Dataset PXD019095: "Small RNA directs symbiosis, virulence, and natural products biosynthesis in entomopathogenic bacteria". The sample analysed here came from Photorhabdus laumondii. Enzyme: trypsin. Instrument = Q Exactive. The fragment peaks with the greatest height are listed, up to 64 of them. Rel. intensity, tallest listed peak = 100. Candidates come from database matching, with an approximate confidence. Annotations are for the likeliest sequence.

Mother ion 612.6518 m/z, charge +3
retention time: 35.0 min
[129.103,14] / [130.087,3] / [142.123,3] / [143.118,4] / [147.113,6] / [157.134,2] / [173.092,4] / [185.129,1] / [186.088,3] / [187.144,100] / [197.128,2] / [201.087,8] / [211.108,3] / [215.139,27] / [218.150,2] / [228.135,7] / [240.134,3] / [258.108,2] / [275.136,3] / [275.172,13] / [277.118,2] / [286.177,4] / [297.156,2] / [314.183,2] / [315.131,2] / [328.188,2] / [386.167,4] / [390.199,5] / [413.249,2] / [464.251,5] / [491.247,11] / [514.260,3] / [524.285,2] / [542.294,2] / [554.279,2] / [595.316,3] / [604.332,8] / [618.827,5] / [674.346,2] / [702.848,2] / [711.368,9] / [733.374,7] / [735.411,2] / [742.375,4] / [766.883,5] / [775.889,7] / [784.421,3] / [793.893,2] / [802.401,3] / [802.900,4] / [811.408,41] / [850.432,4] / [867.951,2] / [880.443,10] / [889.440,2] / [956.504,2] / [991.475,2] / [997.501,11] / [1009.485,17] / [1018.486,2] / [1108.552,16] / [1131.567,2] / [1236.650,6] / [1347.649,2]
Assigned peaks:
mz,ion
129.103,y1-H2O
130.087,y1-NH3
147.113,y1
157.134,int LA-CO
173.092,int AE-CO
185.129,int LA
186.088,int GQ
187.144,a2
197.128,b2-H2O
201.087,int AE
215.139,b2
218.150,y2
258.108,int AEG
275.172,y3
277.118,int EF
286.177,b3
314.183,int GQK
315.131,int EGQ
386.167,int AEGQ
390.199,y4
413.249,int GQKV
491.247,y5
604.332,y6
618.827,y11++
674.346,y12-NH3++
702.848,y13-NH3++
711.368,y13++
733.374,y7
766.883,y14-H2O++
775.889,y14++
802.401,y15-H2O++
802.900,y15-NH3++
811.408,y15++
867.951,y16++
880.443,y8
956.504,b9
991.475,y9-H2O
1009.485,y9
1108.552,y10
1236.650,y11
Leading candidate: TLAEGQKVEFEITDGAK
Chance of being right: 99%
Monoisotopic mass: 1834.9313 Da; Matched intensity: 83%; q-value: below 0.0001; Protein: Cold shock-like protein (cspE, Q7N769); Residues: 44-60; Species: Photorhabdus laumondii; Residues whose order the peaks leave open: G5-Q6